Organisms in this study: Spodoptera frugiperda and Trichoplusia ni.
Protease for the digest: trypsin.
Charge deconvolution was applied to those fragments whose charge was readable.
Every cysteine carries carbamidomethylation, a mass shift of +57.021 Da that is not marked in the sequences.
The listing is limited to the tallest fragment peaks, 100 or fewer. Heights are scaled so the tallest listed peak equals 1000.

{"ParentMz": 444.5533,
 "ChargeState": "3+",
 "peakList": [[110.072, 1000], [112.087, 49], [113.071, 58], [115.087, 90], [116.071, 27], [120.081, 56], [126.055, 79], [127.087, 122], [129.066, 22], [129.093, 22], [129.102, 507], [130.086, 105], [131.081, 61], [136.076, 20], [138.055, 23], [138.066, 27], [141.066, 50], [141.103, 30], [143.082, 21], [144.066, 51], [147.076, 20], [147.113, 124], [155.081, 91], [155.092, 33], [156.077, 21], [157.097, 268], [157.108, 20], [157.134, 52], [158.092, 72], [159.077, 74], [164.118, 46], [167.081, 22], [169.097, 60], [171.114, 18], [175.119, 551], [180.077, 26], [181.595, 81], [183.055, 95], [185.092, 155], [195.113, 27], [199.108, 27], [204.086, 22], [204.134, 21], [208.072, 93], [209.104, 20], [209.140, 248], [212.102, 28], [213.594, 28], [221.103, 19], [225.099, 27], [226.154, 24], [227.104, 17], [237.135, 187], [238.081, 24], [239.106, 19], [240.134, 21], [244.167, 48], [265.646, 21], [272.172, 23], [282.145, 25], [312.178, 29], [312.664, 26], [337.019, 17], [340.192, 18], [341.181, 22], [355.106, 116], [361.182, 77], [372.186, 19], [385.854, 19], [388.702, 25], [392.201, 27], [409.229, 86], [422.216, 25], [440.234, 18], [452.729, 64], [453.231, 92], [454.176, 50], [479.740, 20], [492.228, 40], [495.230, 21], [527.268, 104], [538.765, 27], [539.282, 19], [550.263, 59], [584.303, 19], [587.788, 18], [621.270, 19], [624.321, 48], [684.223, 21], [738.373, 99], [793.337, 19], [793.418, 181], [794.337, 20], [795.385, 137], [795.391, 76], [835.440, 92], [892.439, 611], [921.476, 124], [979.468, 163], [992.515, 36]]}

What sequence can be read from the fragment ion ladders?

The neutral mass of the precursor (m/z 444.5533, 3+) is 1330.638 Da.

y ions: C-terminus first, starting mass water plus a proton (19.018):
y1 175.119: +156.101 = R
y2 312.178: +137.059 = H
y3 440.234: +128.056 = Q
y4 527.268: +87.034 = S
y5 624.321: +97.053 = P
y 795.385: +171.064 = a mass that would fit G + N
y 892.439: +97.054 = P
y 979.468: +87.029 = S
Last y ion to MH+: 352.18 = an open gap

Sequence with mass gaps: [352.18 Da]SP[171.064 Da]PSQHR.

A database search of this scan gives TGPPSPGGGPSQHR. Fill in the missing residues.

The gap of 352.18 is TGPP, calculated 352.175.
The gap of 171.064 is GGG, calculated 171.064.
Peptide mass: 1330.638 Da (calculated).

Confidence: 0.99
What each peak is: 175.119 -> y1, 312.178 -> y2, 440.234 -> y3, 527.268 -> y4, 624.321 -> y5, 312.664 -> y5++, 795.385 -> y8, 892.439 -> y9, 979.468 -> y10, 538.765 -> y11++, 159.077 -> b2, 157.108 -> y1-H2O, 158.092 -> y1-NH3, 141.066 -> b2-H2O, 131.081 -> a2, 212.102 -> PGG internal, 282.145 -> PPS internal, 110.072 -> Imm-H, 112.087 -> Imm-R-NH3